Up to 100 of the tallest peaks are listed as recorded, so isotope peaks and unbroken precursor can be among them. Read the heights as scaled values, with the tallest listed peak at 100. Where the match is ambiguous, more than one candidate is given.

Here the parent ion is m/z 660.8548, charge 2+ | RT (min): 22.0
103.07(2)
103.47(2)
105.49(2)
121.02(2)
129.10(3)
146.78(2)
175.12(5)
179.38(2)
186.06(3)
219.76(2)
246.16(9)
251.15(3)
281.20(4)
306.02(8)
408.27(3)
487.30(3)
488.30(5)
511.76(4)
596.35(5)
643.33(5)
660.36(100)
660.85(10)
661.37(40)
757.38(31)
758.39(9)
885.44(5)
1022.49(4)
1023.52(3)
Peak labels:
m/z 175.12: y1
m/z 251.15: internal-LH
m/z 281.20: b3-H2O
m/z 511.76: y8 2+
m/z 660.85: parent 2+
m/z 757.38: y6
m/z 758.39: y6 isotope
m/z 885.44: y7
m/z 1022.49: y8
Likeliest peptide: GKLHQPEEVQR
Confidence: strong
Modifications: none; Elemental formula: C56H93N19O18; Monoisotopic mass: 1319.6946 Da; Matched intensity: 27%; Cleavages seen: 4 of 10; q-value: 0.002; Source protein: Nucleoside diphosphate phosphatase ENTPD5 (ENTPD5, O75356); Location: 313-323; Taxon: Homo sapiens; Observed mass: 1319.695 Da; Order not shown by the fragments: G1-L3, P6-Q10

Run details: Material from Homo sapiens was analysed. Recorded for this sample: run type: fraction series; material: kidney cortex biopsy, pooled; fraction: gel slice 14. For digestion, trypsin was used. Data acquired on Q Exactive HF.